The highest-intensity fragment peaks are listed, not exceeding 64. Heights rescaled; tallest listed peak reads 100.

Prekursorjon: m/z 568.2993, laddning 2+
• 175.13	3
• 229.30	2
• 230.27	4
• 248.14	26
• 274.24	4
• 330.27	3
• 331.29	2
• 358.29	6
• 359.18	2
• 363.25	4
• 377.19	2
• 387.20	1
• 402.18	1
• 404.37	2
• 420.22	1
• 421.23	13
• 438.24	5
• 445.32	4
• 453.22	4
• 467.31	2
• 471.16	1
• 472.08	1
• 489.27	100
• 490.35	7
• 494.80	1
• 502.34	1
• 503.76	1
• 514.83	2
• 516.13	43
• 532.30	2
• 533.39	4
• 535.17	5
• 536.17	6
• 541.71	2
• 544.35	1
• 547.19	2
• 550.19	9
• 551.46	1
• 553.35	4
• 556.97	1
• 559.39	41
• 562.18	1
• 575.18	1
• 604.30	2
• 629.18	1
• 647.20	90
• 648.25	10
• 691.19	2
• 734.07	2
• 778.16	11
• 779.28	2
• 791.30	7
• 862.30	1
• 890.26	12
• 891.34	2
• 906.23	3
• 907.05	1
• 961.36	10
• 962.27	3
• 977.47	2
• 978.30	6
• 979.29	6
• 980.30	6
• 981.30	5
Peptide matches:
- (+229.16)-QSSDSGVAR - 99%
Chemical formula: C42[13C]4H79N14[15N]O18
Monoisotopic mass: 1134.5832 Da
Cleavages seen: 8 of 8
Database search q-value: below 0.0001
Protein: Protein capicua homolog (Cic, Q924A2)
Taxon: Mus musculus
Measured neutral mass: 1134.584 Da
Residues whose order the peaks leave open: none
Assigned peaks:
• 175.13	3 y1
• 229.30	2 unknown
• 230.27	4 unknown
• 248.14	26 unknown
• 274.24	4 unknown
• 330.27	3 a1
• 331.29	2 unknown
• 358.29	6 b1
• 359.18	2 b1 13C
• 363.25	4 unknown
• 377.19	2 unknown
• 387.20	1 unknown
• 402.18	1 unknown
• 404.37	2 unknown
• 420.22	1 unknown
• 421.23	13 unknown
• 438.24	5 unknown
• 445.32	4 b2
• 453.22	4 unknown
• 467.31	2 unknown
• 471.16	1 unknown
• 472.08	1 unknown
• 489.27	100 y5
• 490.35	7 y5 13C
• 494.80	1 unknown
• 502.34	1 unknown
• 503.76	1 unknown
• 514.83	2 unknown
• 516.13	43 unknown
• 532.30	2 b3
• 533.39	4 unknown
• 535.17	5 unknown
• 536.17	6 unknown
• 541.71	2 unknown
• 544.35	1 unknown
• 547.19	2 unknown
• 550.19	9 unknown
• 551.46	1 unknown
• 553.35	4 unknown
• 556.97	1 unknown
• 559.39	41 p-H2O++
• 562.18	1 unknown
• 575.18	1 unknown
• 604.30	2 unknown
• 629.18	1 unknown
• 647.20	90 b4
• 648.25	10 b4 13C
• 691.19	2 y7
• 734.07	2 b5
• 778.16	11 y8
• 779.28	2 y8 13C
• 791.30	7 b6
• 862.30	1 unknown
• 890.26	12 b7
• 891.34	2 b7 13C
• 906.23	3 unknown
• 907.05	1 unknown
• 961.36	10 b8
• 962.27	3 b8 13C
• 977.47	2 unknown
• 978.30	6 unknown
• 979.29	6 unknown
• 980.30	6 unknown
• 981.30	5 unknown

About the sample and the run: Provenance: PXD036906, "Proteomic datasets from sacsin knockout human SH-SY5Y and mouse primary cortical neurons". The material is from Mus musculus. Cleaved with trypsin. For these spectra the fragmentation method was CID. MS2 resolution: low (0.5 m/z tolerance).